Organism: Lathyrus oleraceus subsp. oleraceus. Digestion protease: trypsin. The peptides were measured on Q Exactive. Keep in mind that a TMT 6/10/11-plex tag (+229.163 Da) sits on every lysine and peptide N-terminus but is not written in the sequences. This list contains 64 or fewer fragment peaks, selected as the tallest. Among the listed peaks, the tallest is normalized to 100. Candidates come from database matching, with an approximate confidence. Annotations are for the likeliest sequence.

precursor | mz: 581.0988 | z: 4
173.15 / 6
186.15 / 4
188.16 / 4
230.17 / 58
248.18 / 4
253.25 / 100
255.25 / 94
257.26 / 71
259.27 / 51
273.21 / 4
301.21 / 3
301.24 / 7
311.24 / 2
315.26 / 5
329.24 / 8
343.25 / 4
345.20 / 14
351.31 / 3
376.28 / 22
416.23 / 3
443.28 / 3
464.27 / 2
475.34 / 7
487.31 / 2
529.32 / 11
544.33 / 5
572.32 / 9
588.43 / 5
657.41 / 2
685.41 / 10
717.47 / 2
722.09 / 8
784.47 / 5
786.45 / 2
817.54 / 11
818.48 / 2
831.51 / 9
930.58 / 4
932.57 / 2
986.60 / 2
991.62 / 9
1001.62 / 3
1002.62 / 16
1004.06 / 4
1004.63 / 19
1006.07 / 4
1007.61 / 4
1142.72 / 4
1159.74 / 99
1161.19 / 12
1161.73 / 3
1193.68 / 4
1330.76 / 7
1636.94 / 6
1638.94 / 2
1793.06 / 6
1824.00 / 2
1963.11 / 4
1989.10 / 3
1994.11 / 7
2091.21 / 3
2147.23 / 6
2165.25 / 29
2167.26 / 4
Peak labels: 376.28 -> y1 +K, 991.62 -> y4 +EKE, 1193.68 -> y6 +SD, 1793.06 -> y9 +KLE, 343.25 -> b1 +L, 529.32 -> b3 +AD, 1330.76 -> b8, 487.31 -> y2-H2O, 315.26 -> a1, 1161.19 -> p++, 230.17 -> cleaved tag
Proposed peptides:
  LADKLESDEKEK (prob. 0.90)
Modifications: only the fixed ones; Formula: C91[13C]16H181N19[15N]4O32; Error: -0.0 ppm; Matched intensity: 17%; Measured neutral mass: 2320.366 Da